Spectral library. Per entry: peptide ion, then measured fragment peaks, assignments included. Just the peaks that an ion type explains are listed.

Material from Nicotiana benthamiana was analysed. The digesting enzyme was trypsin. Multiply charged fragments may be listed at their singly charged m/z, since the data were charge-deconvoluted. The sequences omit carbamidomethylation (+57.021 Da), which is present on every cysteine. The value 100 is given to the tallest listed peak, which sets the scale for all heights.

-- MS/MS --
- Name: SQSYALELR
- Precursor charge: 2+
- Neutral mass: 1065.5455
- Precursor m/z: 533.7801
m/z;Height;assignment
101.0714;2.9;immonium Q
136.0758;8.5;immonium Y
158.0925;1.5;y1-NH3
175.1190;10.2;y1
188.1030;2.7;a2
198.0873;3.1;b2-H2O
199.0715;10.7;b2-NH3
216.0979;39.7;b2
223.1075;1.9;internal SY-CO
251.1026;2.4;internal SY
271.1764;1.7;y2-NH3
285.1193;6.7;b3-H2O
286.1031;3.1;b3-NH3
288.2029;16.3;y2
303.1297;6.3;b3
322.1399;2.1;internal SYA
417.2455;7.1;y3
530.3298;13.8;y4
601.3672;26.2;y5
764.4305;27.3;y6
833.4485;3.9;y7-H2O
851.4626;100.0;y7
961.5091;1.8;y8-H2O
962.4944;7.3;y8-NH3
Match probability: 0.99

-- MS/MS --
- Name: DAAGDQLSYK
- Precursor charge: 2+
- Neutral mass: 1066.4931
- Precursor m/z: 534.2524
m/z;Height;assignment
101.0713;4.5;immonium Q
129.0658;5.0;internal AG
129.1024;49.9;y1-H2O
130.0863;9.1;y1-NH3
136.0757;29.4;immonium Y
147.1127;20.8;y1
159.0764;95.1;a2
173.1284;9.5;internal LS-CO
183.1127;3.7;internal LS-H2O
187.0713;100.0;b2
201.1234;5.2;internal LS
244.0926;8.2;internal DQ
258.1083;9.4;b3
292.1650;3.9;y2-H2O
301.1137;6.3;internal GDQ
310.1759;11.5;y2
397.2078;23.0;y3
510.2917;11.3;y4
620.3408;3.5;y5-H2O
621.3230;5.0;y5-NH3
638.3510;14.1;y5
753.3774;15.2;y6
810.3987;73.0;y7
881.4363;54.2;y8
Match probability: 0.99